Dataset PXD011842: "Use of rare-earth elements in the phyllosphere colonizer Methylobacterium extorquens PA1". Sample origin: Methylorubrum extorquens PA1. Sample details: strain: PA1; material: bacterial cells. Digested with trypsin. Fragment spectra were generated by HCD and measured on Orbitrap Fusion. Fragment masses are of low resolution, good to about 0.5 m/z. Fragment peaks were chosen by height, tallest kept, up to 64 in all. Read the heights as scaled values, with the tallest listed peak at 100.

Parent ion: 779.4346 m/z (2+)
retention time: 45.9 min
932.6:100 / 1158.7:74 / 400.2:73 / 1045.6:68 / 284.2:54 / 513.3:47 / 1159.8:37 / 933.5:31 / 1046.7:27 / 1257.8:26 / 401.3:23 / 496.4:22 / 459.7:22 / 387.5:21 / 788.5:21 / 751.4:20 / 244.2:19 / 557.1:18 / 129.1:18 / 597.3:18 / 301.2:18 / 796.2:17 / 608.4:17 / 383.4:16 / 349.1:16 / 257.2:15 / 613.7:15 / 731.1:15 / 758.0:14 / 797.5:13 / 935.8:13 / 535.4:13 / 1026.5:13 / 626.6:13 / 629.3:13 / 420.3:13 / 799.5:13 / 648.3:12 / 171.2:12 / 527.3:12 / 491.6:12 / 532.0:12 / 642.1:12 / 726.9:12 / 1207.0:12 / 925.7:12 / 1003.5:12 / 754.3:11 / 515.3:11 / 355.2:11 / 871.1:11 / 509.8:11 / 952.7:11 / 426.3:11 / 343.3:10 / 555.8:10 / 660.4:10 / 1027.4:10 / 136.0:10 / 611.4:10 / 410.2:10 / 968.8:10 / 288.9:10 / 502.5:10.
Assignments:
y2-NH3: 257.2
b2-NH3: 284.2
b2: 301.2
b3: 400.2
b3 isotope: 401.3
y4-H2O: 426.3
b4-NH3: 496.4
b4: 513.3
b5-H2O: 608.4
b5: 626.6
y8: 788.5
y10: 932.6
y10 isotope: 933.5
y11: 1045.6
y11 isotope: 1046.7
y12: 1158.7
y12 isotope: 1159.8
y13: 1257.8
Candidate sequences:
1. (cam)-DKVIIGSSGAELGVR, tentative, 40%
2. none of these, tentative, 60%